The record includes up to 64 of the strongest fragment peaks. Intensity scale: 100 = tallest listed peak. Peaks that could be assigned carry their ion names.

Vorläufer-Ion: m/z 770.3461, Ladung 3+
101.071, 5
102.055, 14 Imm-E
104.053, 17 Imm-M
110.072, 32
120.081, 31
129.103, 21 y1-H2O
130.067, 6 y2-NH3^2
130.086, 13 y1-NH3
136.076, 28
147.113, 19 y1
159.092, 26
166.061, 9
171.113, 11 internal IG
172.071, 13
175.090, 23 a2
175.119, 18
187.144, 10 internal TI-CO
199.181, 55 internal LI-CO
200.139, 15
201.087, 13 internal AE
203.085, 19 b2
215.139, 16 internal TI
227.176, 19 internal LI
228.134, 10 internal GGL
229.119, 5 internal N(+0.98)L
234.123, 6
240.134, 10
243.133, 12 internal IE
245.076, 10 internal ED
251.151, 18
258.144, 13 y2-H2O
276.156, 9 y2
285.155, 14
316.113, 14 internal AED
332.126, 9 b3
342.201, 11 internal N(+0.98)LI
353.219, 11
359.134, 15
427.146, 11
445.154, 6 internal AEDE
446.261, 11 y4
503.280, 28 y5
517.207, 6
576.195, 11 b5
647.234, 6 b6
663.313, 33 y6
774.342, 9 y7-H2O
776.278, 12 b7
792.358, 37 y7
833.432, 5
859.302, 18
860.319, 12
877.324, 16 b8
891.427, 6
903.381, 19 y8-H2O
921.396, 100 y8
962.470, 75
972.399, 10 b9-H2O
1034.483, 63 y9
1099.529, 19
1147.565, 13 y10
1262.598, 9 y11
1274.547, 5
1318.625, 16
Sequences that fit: {"MAEDEAETIGN(+0.98)LIEEC(+57.02)GGLEK": "55%", "MAEDEAETIGNLIEEC(+57.02)GGLEK selected as M+1": "45%"}
Taxon: Homo sapiens

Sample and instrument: Source species: Homo sapiens. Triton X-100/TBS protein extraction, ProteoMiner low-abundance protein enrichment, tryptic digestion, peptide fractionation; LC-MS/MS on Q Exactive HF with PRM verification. Recorded for this sample: material: kidney tissue; method: LC-MS/MS, Q Exactive HF. Protein digestion was performed with trypsin. The technique used to fragment the peptides was HCD.